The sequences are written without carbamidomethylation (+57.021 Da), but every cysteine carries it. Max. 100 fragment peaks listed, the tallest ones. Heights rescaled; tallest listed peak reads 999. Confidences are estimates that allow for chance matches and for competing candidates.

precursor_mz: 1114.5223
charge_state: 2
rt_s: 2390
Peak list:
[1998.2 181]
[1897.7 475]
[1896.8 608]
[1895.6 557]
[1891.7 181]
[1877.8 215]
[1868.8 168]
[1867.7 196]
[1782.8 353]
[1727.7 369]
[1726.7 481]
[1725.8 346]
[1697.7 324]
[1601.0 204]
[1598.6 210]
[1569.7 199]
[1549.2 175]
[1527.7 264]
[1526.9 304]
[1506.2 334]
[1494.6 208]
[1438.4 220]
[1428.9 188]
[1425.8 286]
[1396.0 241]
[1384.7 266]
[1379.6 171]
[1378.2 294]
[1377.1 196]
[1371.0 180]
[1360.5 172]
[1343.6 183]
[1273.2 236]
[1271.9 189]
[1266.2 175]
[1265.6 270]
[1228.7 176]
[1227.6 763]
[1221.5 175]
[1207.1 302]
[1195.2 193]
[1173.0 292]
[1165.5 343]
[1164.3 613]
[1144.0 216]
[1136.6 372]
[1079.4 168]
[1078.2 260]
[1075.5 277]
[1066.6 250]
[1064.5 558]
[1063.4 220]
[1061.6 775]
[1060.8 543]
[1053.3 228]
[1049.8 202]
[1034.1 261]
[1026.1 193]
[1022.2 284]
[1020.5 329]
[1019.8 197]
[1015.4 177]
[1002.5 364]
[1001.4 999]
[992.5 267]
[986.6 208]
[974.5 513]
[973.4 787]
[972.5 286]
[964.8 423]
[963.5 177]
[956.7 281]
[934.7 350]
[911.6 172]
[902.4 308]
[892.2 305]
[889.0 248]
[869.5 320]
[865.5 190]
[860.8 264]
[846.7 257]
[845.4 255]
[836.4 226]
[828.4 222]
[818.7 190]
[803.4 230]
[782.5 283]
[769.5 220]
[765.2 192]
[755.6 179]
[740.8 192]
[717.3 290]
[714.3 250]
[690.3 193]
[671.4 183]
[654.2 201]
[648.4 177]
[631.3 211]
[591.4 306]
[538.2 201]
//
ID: AGSRESEQGVYTCTAQGIWK, probability 99%
Calculated mass: 2227.0328 Da | Mass error: -1.2 ppm | Matched intensity: 28% | Bond coverage: 11 of 19 | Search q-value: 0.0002 | Measured neutral mass: 2227.030 Da
Annotation:
631.3 → y5
717.3 → b7
803.4 → y7
828.4 → b8-NH3
845.4 → b8
902.4 → b9
963.5 → y8
1001.4 → b10
1002.5 → b10 13C
1064.5 → y9
1164.3 → b11
1165.5 → b11 13C
1227.6 → y10
1228.7 → y10 13C
1265.6 → b12
1494.6 → y13-NH3
1725.8 → b16
1782.8 → b17
1877.8 → b18-H2O
1895.6 → b18
1896.8 → b18 13C

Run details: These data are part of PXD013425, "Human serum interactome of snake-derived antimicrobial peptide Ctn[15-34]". This one is from Homo sapiens. Proteolytic enzyme: trypsin. MS instrument: LTQ Orbitrap Velos | fragmentation: CID. Low-resolution MS/MS; allow 0.5 m/z on fragment masses.